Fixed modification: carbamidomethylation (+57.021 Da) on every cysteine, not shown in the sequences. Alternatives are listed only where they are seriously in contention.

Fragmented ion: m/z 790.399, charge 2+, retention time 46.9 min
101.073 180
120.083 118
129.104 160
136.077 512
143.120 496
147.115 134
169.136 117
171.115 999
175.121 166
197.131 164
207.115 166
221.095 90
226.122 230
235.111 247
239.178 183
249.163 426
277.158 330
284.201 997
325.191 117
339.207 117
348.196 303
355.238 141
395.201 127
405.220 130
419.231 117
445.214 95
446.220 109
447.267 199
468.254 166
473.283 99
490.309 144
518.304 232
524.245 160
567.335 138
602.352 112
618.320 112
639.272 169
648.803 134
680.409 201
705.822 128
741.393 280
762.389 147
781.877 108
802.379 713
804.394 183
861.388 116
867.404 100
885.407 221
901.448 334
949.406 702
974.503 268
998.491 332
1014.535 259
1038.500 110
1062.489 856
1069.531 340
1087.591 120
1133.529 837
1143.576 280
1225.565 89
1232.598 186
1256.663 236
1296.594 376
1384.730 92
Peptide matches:
1. AVLYAIN[Ammonia-loss]GGVDEM[Oxidation]TK [0.70]
Fragment ions: 129.104 -> y1-18, 136.077 -> immonium Y, 143.120 -> a2, 147.115 -> y1, 171.115 -> b2, 207.115 -> int(YA-28), 235.111 -> int(YA), 249.163 -> int(LY-28), 277.158 -> int(LY), 284.201 -> b3, 348.196 -> int(LYA), 395.201 -> y3, 445.214 -> int(YAIN[Ammonia-loss]), 447.267 -> b4, 490.309 -> a5, 518.304 -> b5, 524.245 -> y4, 639.272 -> y5, 648.803 -> y12(2+), 781.877 -> p-17(2+), 885.407 -> y9-64, 949.406 -> y9, 998.491 -> y10-64, 1062.489 -> y10, 1069.531 -> y11-64, 1133.529 -> y11, 1232.598 -> y12-64, 1296.594 -> y12

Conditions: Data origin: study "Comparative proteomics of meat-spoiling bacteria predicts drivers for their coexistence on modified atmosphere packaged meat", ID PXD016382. Experimental condition: material: bacterial cells; medium: meat simulation medium; time: exponential growth phase. The protein sample was treated with trypsin for digestion. The fragmentation method was HCD, and the measurements were made on Q Exactive HF-X.